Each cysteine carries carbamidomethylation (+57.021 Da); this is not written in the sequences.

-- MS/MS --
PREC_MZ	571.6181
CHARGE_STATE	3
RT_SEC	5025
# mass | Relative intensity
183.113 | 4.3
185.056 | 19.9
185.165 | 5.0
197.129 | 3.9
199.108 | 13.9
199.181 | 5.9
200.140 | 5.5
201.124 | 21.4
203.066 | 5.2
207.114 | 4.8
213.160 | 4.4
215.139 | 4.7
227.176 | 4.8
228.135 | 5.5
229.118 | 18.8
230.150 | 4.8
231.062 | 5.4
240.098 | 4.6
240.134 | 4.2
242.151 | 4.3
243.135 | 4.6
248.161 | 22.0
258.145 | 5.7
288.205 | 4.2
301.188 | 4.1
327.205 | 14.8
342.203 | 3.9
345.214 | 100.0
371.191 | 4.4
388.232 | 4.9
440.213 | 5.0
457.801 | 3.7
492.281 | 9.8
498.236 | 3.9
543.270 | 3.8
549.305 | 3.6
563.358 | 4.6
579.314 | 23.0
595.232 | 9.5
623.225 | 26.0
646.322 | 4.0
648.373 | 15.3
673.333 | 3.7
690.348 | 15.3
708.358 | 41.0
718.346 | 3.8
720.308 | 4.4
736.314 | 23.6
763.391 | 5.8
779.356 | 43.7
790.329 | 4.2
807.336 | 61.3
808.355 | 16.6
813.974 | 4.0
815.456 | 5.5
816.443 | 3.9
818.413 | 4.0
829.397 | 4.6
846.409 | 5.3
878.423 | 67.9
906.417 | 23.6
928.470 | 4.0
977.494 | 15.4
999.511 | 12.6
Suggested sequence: DDLQELAVVESFPTK with a sodium ion in place of a proton (+21.982 Da); the site is not settled
Confidence in the match: fairly high, 90%
Runners-up: n/a
Observed mass: 1711.832 Da
Matched peaks: 199.108 (PT internal) | 201.124 (DL-CO internal) | 203.066 (a2) | 229.118 (DL internal) | 230.150 (y2-H2O) | 231.062 (b2) | 242.151 (LQ internal) | 248.161 (y2) | 327.205 (y3-H2O) | 345.214 (y3) | 492.281 (y4) | 579.314 (y5) | 595.232 (a5) | 623.225 (b5) | 690.348 (y6-H2O) | 708.358 (y6) | 736.314 (b6) | 790.329 (b7-NH3) | 878.423 (a8) | 906.417 (b8)

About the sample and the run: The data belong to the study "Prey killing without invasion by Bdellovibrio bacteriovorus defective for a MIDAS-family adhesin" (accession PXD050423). Recorded for this sample: organism: Escherichia coli prey with Bdellovibrio bacteriovorus predator; strain: B. bacteriovorus HD100 Δbd0875 on E. coli S17-1; material: empty bdelloplasts enriched by Percoll gradient; genotype: predator deletion of bd0875 (MIDAS adhesin). The digest was prepared with trypsin. The instrument was Q Exactive, and the fragmentation method was HCD.